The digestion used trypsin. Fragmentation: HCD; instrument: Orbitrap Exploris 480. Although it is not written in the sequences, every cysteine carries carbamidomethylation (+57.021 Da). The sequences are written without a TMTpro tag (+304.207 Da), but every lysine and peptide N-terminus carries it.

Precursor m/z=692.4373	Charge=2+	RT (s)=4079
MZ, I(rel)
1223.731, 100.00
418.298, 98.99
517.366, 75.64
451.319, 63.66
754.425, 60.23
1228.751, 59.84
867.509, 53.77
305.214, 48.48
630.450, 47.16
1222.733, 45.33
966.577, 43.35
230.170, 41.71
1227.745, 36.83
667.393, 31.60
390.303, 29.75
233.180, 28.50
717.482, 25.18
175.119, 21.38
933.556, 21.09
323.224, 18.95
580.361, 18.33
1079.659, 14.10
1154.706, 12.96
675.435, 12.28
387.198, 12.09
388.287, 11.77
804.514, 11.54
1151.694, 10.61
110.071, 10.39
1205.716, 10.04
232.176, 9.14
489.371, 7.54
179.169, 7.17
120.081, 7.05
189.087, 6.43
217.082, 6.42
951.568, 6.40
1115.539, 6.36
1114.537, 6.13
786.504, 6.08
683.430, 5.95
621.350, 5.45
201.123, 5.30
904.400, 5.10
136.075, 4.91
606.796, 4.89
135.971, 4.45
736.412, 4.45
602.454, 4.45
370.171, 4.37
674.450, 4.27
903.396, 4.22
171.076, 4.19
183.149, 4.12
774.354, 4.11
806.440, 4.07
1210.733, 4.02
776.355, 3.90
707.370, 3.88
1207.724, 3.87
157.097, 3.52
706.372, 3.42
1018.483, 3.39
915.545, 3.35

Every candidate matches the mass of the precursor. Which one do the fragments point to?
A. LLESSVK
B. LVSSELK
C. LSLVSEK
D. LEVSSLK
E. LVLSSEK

The answer is LVLSSEK, option E. Count the b and y ions that match: 4 for A, 6 for B, 8 for C, 4 for D and 12 for E.

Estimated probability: 98%
Fragment annotation: internal-SE-CO 189.087 | internal-LS 201.123 | internal-SE 217.082 | intact tag 305.214 | a_1+ 390.303 | b_1+ 418.298 | y_1+ 451.319 | a_2+ 489.371 | b_2+ 517.366 | y_2+ 580.361 | a_3+ 602.454 | b_3+ 630.450 | y_3+ 667.393 | parent-H2O++ 683.430 | b_4+ 717.482 | y_4-H2O+ 736.412 | y_4+ 754.425 | b_5-H2O+ 786.504 | b_5+ 804.514 | y_5+ 867.509 | b_6-H2O+ 915.545 | b_6+ 933.556 | y_6+ 966.577